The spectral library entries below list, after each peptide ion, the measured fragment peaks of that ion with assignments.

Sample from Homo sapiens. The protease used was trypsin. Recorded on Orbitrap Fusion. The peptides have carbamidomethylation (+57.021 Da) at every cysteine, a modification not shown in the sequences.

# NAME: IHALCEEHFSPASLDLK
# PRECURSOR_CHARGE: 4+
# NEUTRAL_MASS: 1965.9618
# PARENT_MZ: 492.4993
              mass relative abundance              label
           120.081                 27         immonium F
           129.102                 13             y1-H2O
           130.086                  3             y1-NH3
           147.113                  5                 y1
           158.092                  2
           166.061                  5
           173.128                  7
           173.484                 11
           175.119                 13
           187.144                  3
           191.118                  4
           201.124                  8
           219.113                  4
           233.165                  2
           234.124                  5
           251.150                  9                 b2
           257.161                  4
           260.197                  7                 y2
           261.159                  2
           274.187                  3
           284.124                  2
           288.203                  4
           302.151                  3
           316.151                  6
           320.161                  4
           322.188                  6                 b3
           335.169                  5
           358.208                  2
           370.706                  3
           375.235                 14
           385.206                  2
           386.215                  7
           429.244                  3
           439.187                  2
           440.225                  3
           446.273                 30
           481.729                  3
           486.721                  2           b8-H2O++
           495.726                  5               b8++
           546.289                  3
           547.229                  2
           556.234                  3
           568.284                  3
           569.263                  2               b9++
           571.334                  2
           575.338                  6                 y5
           593.341                 63
           597.348                  3
           612.776                  6              b10++
           628.356                  3
           651.321                  2
           669.332                100
           675.331                  3
           706.425                 12
           740.304                  3
           740.404                  2
           767.417                  2
           768.400                 43
           788.409                  2
           826.458                  6
           853.387                  5                 b7
           853.489                  7
           881.484                 11
           974.401                  4
ID confidence: 99%

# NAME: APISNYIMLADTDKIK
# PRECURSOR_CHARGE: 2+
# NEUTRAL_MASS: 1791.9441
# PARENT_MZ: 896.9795
              mass relative abundance              label
           120.011                  6
           125.831                  7
           129.102                 36             y1-H2O
           131.539                  6
           136.018                  7
           136.076                  9         immonium Y
           141.102                 29                 a2
           150.003                  8
           169.097                 49                 b2
           171.432                  7
           173.481                100
           174.117                  9
           183.150                 12     internal PI-CO
           199.039                  9
           202.082                 16        internal SN
           208.303                  8
           211.144                 10        internal PI
           234.927                  9
           244.129                 10        internal DK
           260.197                 11                 y2
           264.171                 11             b3-H2O
           282.182                 15                 b3
           298.177                 15       internal PIS
           303.552                  9
           365.145                 17       internal SNY
           369.213                 14                 b4
           388.293                 21                 y3
           430.855                  9
           466.230                 11             b5-NH3
           524.456                 10
           527.247                 10
           604.368                 35                 y5
           618.325                 12                 a6
           629.293                 12             b6-NH3
           644.326                 13
           646.322                 22                 b6
           660.840                 12
           719.396                 16                 y6
           790.435                 35                 y7
           858.684                  9
           888.452                 22
           903.513                 28                 y8
          1002.530                 10
          1034.557                 65                 y9
          1147.640                 40                y10
          1180.429                 10
          1310.707                 34                y11
          1365.680                 14
          1366.682                 19
          1424.753                 19                y12
          1511.782                 47                y13
          1572.290                 10
ID confidence: 99%

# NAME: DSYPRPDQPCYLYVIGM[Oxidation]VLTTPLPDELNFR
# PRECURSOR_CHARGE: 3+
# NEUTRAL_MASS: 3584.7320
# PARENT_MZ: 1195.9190
              mass relative abundance              label
           136.076                 10         immonium Y
           173.484                  7
           175.119                  4                 y1
           183.149                  6     internal PL-CO
           205.064                  6 internal GM[Oxidation]
           211.145                 11        internal PL
           288.135                 12
           304.133                  6 internal GM[Oxidation]V
           310.213                  5
           318.149                  4 internal IGM[Oxidation]
           417.218                  6 internal VIGM[Oxidation]
           549.316                  6                 y4
           597.343                  4
           619.286                  3                 b5
           645.286                  5
           678.359                 19                 y5
           690.290                  9              b11++
           690.792                  9          b11++ 13C
           698.389                  5
           738.326                  3
           746.832                 16              b12++
           828.363                 11              b13++
           828.865                 16          b13++ 13C
           831.365                 12                 b7
           851.421                  7
           877.897                  8              b14++
           890.439                 31                 y7
           898.974                  6
           959.423                 15                 b8
           962.950                  4              b16++
          1003.523                  3                 y8
          1014.479                  6
          1041.538                  3
          1042.538                 12
          1071.506                 22
          1077.513                  3
          1083.553                  3             y9-NH3
          1100.575                100                 y9
          1157.599                  4
          1184.590                 11            y10-NH3
          1201.623                 26                y10
          1216.507                  5                b10
          1266.650                  4
          1285.640                 14            y11-NH3
          1302.671                 40                y11
          1379.571                  6                b11
          1380.570                  6            b11 13C
          1386.685                 31
          1415.755                 27                y12
          1485.752                 19
          1492.652                 11                b12
          1514.821                  6                y13
          1598.839                  8
          1654.883                  6          y15-CH4SO
          1655.714                  6                b13
          1699.885                  4
          1718.875                  4                y15
          1726.791                  4                a14
          1754.789                  9                b14
          1796.939                 39
          1798.943                 10
          1840.876                  4
          1867.873                  6                b15
          1868.876                  7            b15 13C
ID confidence: 99%